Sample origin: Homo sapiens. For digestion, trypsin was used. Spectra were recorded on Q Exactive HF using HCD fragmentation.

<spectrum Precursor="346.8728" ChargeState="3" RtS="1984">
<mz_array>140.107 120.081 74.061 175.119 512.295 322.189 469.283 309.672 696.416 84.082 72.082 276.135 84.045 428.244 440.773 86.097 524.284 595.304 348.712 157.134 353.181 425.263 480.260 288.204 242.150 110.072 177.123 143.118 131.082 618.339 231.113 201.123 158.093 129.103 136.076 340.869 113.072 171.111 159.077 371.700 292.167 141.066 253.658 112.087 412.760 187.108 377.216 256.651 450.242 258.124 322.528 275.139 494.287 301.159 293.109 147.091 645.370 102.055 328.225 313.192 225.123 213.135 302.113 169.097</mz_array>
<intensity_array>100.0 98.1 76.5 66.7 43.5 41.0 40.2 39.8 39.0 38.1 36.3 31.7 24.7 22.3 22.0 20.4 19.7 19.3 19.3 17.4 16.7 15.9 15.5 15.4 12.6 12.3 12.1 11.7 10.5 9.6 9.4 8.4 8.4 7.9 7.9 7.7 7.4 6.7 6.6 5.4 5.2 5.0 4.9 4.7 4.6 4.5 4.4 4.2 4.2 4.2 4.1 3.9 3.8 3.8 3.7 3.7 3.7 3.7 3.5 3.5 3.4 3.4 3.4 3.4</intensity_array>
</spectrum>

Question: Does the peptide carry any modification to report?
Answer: Yes; propionylation on K3 and propionylation on K4.

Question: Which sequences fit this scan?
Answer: TGK[+56.0262]K[+56.0262]SHLR
P(correct): 90%

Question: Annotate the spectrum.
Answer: y1 +R 175.119, y2 +L 288.204, y3 +H 425.263, y3 2+ 213.135, y4 +S 512.295, y4 2+ 256.651, y5 +K[+56.0262] 696.416, y5 2+ 348.712, y6 2+ +K[+56.0262] 440.773, y7 2+ +G 469.283, y7 3+ 313.192, b2 +TG 159.077, y1-NH3 158.093, y4-H2O 494.287, b2-H2O 141.066, a1 74.061, a2 131.082, precursor-H2O 3+ 340.869, L/I immonium 86.097, H immonium 110.072, R-NH3 immonium 112.087